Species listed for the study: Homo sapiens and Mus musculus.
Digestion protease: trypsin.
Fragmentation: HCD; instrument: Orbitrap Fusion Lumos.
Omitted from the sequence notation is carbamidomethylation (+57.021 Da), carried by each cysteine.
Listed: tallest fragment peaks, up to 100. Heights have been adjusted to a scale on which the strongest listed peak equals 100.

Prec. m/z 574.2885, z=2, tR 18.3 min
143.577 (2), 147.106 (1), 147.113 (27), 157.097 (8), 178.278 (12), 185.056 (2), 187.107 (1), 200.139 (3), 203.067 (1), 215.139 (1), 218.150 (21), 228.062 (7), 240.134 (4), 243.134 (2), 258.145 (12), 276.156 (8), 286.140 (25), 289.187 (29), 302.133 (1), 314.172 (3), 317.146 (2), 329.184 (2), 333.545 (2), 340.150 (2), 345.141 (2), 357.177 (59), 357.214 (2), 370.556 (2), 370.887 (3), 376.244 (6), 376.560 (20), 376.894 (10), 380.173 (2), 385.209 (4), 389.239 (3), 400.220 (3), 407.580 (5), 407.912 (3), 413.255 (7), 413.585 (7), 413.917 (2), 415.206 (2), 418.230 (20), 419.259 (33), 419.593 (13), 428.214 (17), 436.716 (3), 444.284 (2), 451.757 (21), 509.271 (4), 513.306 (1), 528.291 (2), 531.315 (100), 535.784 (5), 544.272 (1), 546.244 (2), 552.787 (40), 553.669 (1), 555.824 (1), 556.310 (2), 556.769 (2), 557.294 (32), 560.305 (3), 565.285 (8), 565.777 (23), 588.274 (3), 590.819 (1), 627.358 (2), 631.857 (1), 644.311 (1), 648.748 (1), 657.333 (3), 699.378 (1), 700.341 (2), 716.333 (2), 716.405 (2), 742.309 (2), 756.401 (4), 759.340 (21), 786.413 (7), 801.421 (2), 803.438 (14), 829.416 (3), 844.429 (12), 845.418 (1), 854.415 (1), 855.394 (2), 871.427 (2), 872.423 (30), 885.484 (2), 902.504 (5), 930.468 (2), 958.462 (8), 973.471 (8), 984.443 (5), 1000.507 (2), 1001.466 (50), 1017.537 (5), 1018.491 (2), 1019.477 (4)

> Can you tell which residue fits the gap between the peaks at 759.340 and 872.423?
Observed 113.083, residue mass 113.084, matched to leucine or isoleucine (L/I).

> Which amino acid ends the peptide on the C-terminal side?
Lysine, written K.

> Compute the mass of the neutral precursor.
It comes to 1146.562 Da, via (m/z − 1.00728) × 2.

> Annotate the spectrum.
147.11 [y1], 228.06 [b2-H2O], 258.15 [y2-H2O], 276.16 [y2], 302.13 [int DVS], 317.15 [a3], 345.14 [b3], 357.18 [int NLE], 380.17 [b7++], 389.24 [y3], 415.21 [int SRGN], 436.72 [b8++], 451.76 [y8++], 509.27 [y9++], 560.31 [y5], 565.29 [p-H2O++], 565.78 [p-NH3++], 588.27 [b5], 699.38 [y6-NH3], 716.41 [y6], 742.31 [b7-NH3], 759.34 [b7], 786.41 [y7-NH3], 803.44 [y7], 844.43 [a8], 854.42 [b8-H2O], 855.39 [b8-NH3], 872.42 [b8], 885.48 [y8-NH3], 902.50 [y8], 973.47 [a9], 984.44 [b9-NH3], 1000.51 [y9-NH3], 1001.47 [b9], 1017.54 [y9]

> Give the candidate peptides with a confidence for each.
(carb)-SDVSRGNLEK
Posterior probability: 0.85

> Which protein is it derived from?
Centrosomal protein of 192 kDa (CEP192, Q8TEP8, Homo sapiens), residues 625 to 634.

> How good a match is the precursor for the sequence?
The calculated m/z equals 574.2887; accordingly, the error equals -0.4 ppm.